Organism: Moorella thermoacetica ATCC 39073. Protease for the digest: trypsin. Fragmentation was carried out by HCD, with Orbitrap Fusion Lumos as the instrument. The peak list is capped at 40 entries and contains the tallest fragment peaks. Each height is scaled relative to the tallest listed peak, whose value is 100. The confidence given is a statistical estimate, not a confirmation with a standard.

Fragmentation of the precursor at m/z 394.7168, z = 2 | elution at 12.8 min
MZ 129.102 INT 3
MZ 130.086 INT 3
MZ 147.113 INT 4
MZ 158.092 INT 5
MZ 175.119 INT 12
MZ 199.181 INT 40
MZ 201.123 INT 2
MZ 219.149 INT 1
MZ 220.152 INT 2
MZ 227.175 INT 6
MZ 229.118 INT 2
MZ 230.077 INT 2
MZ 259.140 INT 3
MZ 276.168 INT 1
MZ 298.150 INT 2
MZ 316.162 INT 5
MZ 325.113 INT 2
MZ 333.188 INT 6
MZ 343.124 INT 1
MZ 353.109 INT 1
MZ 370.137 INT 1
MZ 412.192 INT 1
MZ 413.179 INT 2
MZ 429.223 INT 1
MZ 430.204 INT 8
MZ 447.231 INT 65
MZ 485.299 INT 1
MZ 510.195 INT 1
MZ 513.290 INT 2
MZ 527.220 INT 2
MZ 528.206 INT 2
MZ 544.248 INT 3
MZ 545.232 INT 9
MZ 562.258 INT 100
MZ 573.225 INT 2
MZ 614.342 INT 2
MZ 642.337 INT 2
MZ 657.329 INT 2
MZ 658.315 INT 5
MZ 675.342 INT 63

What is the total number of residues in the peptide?
7 amino acid residues.

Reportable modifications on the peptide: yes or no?
None to report.

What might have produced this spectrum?
ILDNGTR (confidence 0.99)

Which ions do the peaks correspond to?
158.092 -> y1-NH3+, 175.119 -> y1+, 199.181 -> a2+, 201.123 -> LD-CO internal, 227.175 -> b2+, 229.118 -> LD internal, 230.077 -> DN internal, 259.140 -> y2-NH3+, 276.168 -> y2+, 316.162 -> y3-NH3+, 333.188 -> y3+, 429.223 -> y4-H2O+, 430.204 -> y4-NH3+, 447.231 -> y4+, 544.248 -> y5-H2O+, 545.232 -> y5-NH3+, 562.258 -> y5+, 657.329 -> y6-H2O+, 658.315 -> y6-NH3+, 675.342 -> y6+

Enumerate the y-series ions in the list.
y1, y2, y3, y4, y5 and y6.

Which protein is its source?
Co-chaperonin GroES (groES, Q2RL14), residues 47 to 53.